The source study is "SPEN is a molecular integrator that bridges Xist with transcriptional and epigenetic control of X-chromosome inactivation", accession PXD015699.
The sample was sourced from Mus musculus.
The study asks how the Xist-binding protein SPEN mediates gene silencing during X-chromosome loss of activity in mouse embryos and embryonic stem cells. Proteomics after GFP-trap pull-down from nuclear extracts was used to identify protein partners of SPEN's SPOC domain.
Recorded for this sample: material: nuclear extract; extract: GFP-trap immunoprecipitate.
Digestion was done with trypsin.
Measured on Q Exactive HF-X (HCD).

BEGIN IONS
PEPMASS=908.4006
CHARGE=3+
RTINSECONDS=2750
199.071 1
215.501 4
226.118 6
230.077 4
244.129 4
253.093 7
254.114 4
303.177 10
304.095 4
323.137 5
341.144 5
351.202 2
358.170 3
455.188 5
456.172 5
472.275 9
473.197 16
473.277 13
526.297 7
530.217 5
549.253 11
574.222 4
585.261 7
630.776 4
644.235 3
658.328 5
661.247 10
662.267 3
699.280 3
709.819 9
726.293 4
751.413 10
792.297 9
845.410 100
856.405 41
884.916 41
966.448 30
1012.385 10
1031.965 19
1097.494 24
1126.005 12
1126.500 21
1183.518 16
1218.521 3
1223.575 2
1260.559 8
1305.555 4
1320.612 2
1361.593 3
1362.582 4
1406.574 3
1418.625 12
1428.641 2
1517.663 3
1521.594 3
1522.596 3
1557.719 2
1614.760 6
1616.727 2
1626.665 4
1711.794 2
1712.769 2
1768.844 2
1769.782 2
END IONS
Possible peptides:
1. NDKDGMMYGPPVGTYHDPSTQEAGR: 0.99
Mods: none
Chemical formula: C114H171N33O41S2
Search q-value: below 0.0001
Source protein: Transcription factor 20 (Tcf20, Q9EPQ8)
Protein's organism: Mus musculus
Annotation: 303.177 is y3; 845.410 is y8; 1097.494 is y10; 549.253 is y10++; 1260.559 is y11; 630.776 is y11++; 1361.593 is y12; 1418.625 is y13; 709.819 is y13++; 1614.760 is y15; 1711.794 is y16; 856.405 is y16++; 1768.844 is y17; 884.916 is y17++; 966.448 is y18++; 1031.965 is y19++; 1126.005 is y21++; 1183.518 is y22++; 230.077 is b2; 358.170 is b3; 473.197 is b4; 530.217 is b5; 792.297 is b7; 1012.385 is b9; 1305.555 is b12; 1362.582 is b13; 341.144 is b3-NH3; 455.188 is b4-H2O; 456.172 is b4-NH3; 644.235 is b6-NH3; 244.129 is internal DK; 253.093 is internal HD; 304.095 is internal DGM; 351.202 is internal GPPV; 1126.500 is y21++ M+1